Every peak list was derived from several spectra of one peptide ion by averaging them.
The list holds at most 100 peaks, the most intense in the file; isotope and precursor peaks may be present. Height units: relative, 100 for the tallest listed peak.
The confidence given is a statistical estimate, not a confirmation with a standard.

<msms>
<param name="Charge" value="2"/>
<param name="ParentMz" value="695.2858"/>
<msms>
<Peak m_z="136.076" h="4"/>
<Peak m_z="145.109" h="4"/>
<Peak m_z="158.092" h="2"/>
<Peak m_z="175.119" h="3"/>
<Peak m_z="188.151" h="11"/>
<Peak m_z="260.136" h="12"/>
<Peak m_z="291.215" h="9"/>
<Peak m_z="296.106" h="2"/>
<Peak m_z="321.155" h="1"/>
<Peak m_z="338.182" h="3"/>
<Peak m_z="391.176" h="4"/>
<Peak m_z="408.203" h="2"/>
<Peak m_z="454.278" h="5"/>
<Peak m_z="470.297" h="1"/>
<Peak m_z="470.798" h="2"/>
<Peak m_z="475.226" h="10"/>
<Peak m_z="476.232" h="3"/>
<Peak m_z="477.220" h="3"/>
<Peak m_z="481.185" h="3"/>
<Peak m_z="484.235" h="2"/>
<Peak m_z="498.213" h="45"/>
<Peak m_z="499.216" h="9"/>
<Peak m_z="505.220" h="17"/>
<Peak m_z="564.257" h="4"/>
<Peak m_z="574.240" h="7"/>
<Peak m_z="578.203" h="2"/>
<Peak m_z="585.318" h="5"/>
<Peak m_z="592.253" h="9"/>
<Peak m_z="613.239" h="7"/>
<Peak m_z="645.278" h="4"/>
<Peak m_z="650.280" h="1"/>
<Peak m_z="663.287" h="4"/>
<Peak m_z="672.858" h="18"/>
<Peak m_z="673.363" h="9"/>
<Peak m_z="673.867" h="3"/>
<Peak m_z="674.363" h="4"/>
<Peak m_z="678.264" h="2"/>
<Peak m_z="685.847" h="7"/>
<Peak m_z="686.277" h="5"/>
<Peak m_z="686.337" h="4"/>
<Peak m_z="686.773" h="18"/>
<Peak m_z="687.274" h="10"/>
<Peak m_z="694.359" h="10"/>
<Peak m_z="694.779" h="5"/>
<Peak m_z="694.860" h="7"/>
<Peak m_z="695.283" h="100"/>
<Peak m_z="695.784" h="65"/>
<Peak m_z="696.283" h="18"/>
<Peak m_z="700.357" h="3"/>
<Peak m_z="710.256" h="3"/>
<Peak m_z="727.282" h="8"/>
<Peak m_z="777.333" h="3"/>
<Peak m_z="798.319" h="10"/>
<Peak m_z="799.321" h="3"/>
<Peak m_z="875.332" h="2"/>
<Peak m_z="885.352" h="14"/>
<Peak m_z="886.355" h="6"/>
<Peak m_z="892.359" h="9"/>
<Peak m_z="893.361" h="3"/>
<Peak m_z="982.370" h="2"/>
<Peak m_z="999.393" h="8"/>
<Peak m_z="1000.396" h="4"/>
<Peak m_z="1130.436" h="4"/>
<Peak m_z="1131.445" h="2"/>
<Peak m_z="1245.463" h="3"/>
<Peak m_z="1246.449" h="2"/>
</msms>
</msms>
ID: (itraq4)-DMNSANDC(cam)YR 0.99
Molecular formula: C51[13C]3H84N17[15N]O21S2
Intensity explained: 77%
Order not fixed by the main ion series: none
Peak identities:
  136.076 Imm-Y
  145.109 tag ion
  158.092 y1-17
  175.119 y1
  260.136 b1
  321.155 y2-17
  338.182 y2
  391.176 b2
  477.220 a3
  481.185 y3-17
  498.213 y3
  499.216 y3 iso1
  505.220 b3
  564.257 a4
  574.240 b4-18
  592.253 b4
  613.239 y4
  645.278 b5-18
  663.287 b5
  686.277 precursor-18(2+)
  686.773 precursor-17(2+)
  687.274 precursor-17(2+) iso1
  695.283 precursor(2+)
  695.784 precursor(2+) iso1
  696.283 precursor(2+) iso2
  710.256 y5-17
  727.282 y5
  777.333 b6
  798.319 y6
  799.321 y6 iso1
  875.332 b7-17
  885.352 y7
  886.355 y7 iso1
  892.359 b7
  893.361 b7 iso1
  982.370 y8-17
  999.393 y8
  1000.396 y8 iso1
  1130.436 y9
  1131.445 y9 iso1

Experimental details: In terms of species, the sample is from Plasmodium falciparum. Fragmentation = HCD.